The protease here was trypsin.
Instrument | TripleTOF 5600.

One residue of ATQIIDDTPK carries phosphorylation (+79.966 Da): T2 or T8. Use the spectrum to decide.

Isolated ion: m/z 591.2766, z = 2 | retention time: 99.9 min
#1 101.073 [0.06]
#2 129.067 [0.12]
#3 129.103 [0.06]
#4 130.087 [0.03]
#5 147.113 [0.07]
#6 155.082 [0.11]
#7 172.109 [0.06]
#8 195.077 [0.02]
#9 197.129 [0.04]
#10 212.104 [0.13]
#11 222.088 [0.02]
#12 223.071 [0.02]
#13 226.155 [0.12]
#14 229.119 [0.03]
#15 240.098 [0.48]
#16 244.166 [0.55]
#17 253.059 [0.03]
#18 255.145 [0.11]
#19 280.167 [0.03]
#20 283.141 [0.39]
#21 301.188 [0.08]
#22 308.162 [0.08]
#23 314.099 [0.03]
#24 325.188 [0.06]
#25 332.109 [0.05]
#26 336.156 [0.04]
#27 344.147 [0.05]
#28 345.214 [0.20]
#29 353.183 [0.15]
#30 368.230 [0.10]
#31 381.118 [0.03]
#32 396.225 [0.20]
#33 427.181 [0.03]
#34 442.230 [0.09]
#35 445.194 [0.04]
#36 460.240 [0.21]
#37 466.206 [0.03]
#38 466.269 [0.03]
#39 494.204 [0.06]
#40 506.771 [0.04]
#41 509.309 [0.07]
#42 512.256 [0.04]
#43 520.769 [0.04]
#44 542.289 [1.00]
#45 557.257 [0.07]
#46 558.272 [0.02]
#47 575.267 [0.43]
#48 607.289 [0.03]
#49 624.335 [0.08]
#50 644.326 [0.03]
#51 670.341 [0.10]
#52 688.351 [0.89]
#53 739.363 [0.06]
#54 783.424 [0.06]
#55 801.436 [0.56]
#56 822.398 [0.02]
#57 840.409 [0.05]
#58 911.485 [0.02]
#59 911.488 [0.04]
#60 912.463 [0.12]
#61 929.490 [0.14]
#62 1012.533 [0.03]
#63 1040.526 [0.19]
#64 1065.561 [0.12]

The modification lies on T2, hence AT[Phospho]QIIDDTPK. The assignment to T2 agrees with y5 at 575.267, y6 at 688.351 and y7 at 801.436, while the assignment to T8 does not.

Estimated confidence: almost certain, 99%
Peak identities: 101.073 = immonium Q | 129.103 = y1-H2O | 130.087 = y1-NH3 | 147.113 = y1 | 155.082 = b2-H3PO4 | 226.155 = y2-H2O | 229.119 = int ID | 244.166 = y2 | 253.059 = b2 | 283.141 = b3-H3PO4 | 314.099 = int DDT-H2O | 332.109 = int DDT | 344.147 = int IDD | 345.214 = y3 | 381.118 = b3 | 396.225 = b4-H3PO4 | 442.230 = y4-H2O | 445.194 = int IDDT | 460.240 = y4 | 466.206 = a4 | 494.204 = b4 | 506.771 = y9-H3PO4 2+ | 509.309 = b5-H3PO4 | 542.289 = prec-H3PO4 2+ | 557.257 = y5-H2O | 575.267 = y5 | 607.289 = b5 | 624.335 = b6-H3PO4 | 670.341 = y6-H2O | 688.351 = y6 | 739.363 = b7-H3PO4 | 783.424 = y7-H2O | 801.436 = y7 | 840.409 = b8-H3PO4 | 911.485 = y8-H2O | 912.463 = y8-NH3 | 929.490 = y8 | 1012.533 = y9-H3PO4